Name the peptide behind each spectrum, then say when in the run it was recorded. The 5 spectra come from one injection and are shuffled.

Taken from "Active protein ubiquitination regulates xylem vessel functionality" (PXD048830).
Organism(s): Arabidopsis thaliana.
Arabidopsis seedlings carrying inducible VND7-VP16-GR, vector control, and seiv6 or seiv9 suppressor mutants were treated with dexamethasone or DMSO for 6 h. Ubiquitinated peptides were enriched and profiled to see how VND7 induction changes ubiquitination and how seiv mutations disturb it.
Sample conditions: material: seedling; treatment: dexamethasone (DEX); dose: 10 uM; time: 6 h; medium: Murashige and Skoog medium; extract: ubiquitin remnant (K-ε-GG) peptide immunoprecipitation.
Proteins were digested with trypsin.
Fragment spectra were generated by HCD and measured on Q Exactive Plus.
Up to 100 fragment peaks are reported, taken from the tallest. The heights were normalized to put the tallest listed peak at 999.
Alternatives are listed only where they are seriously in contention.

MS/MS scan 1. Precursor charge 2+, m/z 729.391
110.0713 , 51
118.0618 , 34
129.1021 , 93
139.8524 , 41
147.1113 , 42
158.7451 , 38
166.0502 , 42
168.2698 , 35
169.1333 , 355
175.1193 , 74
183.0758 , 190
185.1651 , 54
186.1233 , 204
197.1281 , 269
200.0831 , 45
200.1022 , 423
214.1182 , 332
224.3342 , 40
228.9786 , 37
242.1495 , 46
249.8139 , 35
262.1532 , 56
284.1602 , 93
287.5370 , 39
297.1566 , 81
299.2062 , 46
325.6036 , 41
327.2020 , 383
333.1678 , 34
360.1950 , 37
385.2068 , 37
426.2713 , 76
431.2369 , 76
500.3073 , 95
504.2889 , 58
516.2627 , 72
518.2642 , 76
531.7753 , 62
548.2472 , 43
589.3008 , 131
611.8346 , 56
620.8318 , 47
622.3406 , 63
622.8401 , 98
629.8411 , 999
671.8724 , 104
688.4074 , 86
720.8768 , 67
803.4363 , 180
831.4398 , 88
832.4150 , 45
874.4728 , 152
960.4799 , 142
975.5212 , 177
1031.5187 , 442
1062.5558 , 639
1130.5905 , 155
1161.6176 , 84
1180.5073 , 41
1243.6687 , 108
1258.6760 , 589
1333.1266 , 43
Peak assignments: y1 +R (175.1193) | y2 +S (262.1532) | y3 +K(gg) (504.2889) | y5 +AL (688.4074) | y6 +D (803.4363) | y7 +A (874.4728) | y8 +T (975.5212) | y9 +S (1062.5558) | y9 2+ (531.7753) | y10 +V (1161.6176) | y11 +P (1258.6760) | y11 2+ (629.8411) | b2 +AQ (200.1022) | b3 +P (297.1566) | y11-H2O 2+ (620.8318) | b2-NH3 (183.0758) | prec-NH3 2+ (720.8768) | int. PV-CO (169.1333) | int. PV (197.1281) | int. PVS (284.1602) | int. PVST (385.2068)
Proposed peptide: AQPVSTADALK(gg)SR (prob. 0.99)
Eluted at 27.2 min

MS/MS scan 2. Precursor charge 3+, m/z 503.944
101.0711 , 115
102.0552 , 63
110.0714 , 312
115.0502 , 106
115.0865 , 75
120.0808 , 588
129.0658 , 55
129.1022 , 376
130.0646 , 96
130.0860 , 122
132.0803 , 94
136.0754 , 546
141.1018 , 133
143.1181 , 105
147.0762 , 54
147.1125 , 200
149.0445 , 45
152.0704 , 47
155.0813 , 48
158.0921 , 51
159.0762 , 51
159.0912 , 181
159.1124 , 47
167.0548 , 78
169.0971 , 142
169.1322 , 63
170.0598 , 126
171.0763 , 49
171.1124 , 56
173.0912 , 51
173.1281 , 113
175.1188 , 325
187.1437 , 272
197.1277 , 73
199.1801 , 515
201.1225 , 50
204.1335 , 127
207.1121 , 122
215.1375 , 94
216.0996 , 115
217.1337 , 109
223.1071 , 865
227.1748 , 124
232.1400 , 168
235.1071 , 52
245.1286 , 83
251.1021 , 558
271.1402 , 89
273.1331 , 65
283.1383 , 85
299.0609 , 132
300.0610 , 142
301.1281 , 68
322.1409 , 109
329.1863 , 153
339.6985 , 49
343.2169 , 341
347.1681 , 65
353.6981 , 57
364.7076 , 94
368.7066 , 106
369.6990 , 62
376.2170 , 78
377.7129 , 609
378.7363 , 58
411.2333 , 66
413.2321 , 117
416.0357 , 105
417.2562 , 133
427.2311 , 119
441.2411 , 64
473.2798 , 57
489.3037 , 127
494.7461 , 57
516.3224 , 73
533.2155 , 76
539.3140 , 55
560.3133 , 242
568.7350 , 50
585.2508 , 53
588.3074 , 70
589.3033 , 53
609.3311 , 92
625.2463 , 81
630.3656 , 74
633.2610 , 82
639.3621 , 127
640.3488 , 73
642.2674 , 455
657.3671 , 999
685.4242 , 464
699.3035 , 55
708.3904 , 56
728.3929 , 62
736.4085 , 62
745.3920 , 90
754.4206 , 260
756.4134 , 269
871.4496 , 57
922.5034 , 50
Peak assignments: y1 +R (175.1188) | y4 +QAV (473.2798) | y5 +S (560.3133) | y6 +P (657.3671) | y6 2+ (329.1863) | y7 +P (754.4206) | y7 2+ (377.7129) | y8 2+ +A (413.2321) | y9 +P (922.5034) | b2 +FP (245.1286) | b4 +TK(gg) (588.3074) | b7 2+ +PAP (427.2311) | y1-NH3 (158.0921) | y6-H2O (639.3621) | y7-H2O (736.4085) | y7-H2O 2+ (368.7066) | b6-H2O 2+ (369.6990) | a2 (217.1337) | int. K(gg)PA (411.2333) | int. PTK(gg) (441.2411) | int. PTK(gg)PA (609.3311) | immonium Q (101.0711) | immonium F (120.0808)
Proposed peptide: FPTK(gg)PAPPSQAVR (prob. 0.99)
Eluted at 34.5 min

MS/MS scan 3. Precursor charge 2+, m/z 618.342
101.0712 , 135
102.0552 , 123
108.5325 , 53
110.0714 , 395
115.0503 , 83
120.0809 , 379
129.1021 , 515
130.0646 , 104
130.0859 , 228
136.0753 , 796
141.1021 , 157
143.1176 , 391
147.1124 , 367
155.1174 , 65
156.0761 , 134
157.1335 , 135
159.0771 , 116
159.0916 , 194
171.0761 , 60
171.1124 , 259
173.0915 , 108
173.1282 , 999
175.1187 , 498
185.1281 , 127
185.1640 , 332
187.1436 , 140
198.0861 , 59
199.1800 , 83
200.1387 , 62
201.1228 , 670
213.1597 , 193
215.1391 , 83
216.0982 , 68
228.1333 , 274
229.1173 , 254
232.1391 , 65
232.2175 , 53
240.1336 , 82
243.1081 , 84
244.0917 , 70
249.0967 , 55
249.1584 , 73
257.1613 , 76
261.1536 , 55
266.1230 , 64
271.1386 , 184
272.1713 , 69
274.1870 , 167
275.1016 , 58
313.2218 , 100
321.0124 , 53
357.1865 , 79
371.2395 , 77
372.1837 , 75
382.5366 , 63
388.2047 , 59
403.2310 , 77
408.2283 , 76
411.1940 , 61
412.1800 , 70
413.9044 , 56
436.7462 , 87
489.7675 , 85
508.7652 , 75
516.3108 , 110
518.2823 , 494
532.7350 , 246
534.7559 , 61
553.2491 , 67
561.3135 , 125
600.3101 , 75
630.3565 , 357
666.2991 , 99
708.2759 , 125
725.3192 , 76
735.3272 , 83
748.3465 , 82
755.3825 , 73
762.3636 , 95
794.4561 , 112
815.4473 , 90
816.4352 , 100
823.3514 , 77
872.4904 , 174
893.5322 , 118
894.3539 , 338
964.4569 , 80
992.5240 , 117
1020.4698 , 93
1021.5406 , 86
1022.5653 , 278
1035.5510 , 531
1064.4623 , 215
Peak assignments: y1 +R (175.1187) | y2 +V (274.1870) | y3 +E (403.2310) | y4 +L (516.3108) | y5 +N (630.3565) | y6 +K(gg) (872.4904) | y6 2+ (436.7462) | y7 +Y (1035.5510) | y7 2+ (518.2823) | b2 +SI (201.1228) | y2-NH3 (257.1613) | b6-H2O (815.4473) | b6-NH3 (816.4352) | b6-H2O 2+ (408.2283) | a2 (173.1282) | immonium E (102.0552) | immonium Y (136.0753)
Proposed peptide: SIYK(gg)NLEVR (prob. 0.99)
Eluted at 36.2 min

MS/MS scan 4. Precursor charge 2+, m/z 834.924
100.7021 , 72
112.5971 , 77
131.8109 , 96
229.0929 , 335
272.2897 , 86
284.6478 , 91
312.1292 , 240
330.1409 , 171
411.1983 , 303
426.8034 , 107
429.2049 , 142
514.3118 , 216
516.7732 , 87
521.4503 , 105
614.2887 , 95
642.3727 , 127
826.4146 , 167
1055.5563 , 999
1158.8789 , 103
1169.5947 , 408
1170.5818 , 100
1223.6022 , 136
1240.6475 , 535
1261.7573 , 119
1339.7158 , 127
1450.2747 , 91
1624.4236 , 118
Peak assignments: y3 +PK(gg)R (514.3118) | y4 +Q (642.3727) | y8 (1055.5563) | y9 +N (1169.5947) | y10 +A (1240.6475) | y11 +V (1339.7158) | b2 +NN (229.0929) | b3 +T (330.1409) | b4 +V (429.2049) | b6 +AN (614.2887) | y10-NH3 (1223.6022) | b3-H2O (312.1292) | b4-H2O (411.1983) | prec-NH3 2+ (826.4146)
Proposed peptide: NNTVANPTSQQPK(gg)R (prob. 0.99)
Eluted at 13.2 min

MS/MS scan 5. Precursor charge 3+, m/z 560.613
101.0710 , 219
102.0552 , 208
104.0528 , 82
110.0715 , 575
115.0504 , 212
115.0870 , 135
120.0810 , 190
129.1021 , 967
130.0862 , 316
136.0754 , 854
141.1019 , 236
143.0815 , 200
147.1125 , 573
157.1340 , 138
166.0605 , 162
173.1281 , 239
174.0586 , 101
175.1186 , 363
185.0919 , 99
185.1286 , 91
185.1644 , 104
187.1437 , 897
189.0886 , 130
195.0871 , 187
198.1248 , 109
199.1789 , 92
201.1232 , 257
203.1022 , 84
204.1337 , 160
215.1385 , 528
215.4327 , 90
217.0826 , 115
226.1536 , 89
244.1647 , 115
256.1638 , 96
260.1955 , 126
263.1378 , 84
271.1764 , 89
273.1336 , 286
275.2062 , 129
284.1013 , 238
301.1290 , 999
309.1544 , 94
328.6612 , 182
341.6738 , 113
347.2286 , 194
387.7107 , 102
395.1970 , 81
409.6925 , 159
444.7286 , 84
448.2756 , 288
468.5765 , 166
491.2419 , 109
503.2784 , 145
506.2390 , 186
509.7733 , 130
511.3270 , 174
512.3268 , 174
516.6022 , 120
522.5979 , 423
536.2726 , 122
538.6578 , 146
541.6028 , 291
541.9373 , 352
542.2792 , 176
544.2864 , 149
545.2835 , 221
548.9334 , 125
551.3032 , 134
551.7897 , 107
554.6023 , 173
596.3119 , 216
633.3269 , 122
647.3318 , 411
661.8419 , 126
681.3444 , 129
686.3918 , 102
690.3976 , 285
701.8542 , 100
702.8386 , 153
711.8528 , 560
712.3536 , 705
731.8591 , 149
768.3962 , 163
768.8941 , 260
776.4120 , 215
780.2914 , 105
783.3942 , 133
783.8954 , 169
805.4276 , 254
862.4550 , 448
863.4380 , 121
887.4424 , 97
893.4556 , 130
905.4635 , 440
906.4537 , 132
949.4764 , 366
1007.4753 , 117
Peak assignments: y1 +K (147.1125) | y2 +L (260.1955) | y3 +S (347.2286) | y4 +T (448.2756) | y6 +EL (690.3976) | y7 +D (805.4276) | y8 +G (862.4550) | y9 +S (949.4764) | y10 2+ +K(gg) (596.3119) | b2 +YH (301.1290) | b6 2+ (409.6925) | y1-H2O (129.1021) | y1-NH3 (130.0862) | y12-H2O 2+ (681.3444) | a2 (273.1336) | prec-H2O 3+ (554.6023) | immonium E (102.0552) | immonium H (110.0715) | immonium Y (136.0754)
Proposed peptide: YHSTK(gg)SGDELTSLK (prob. 0.99)
Eluted at 23.6 min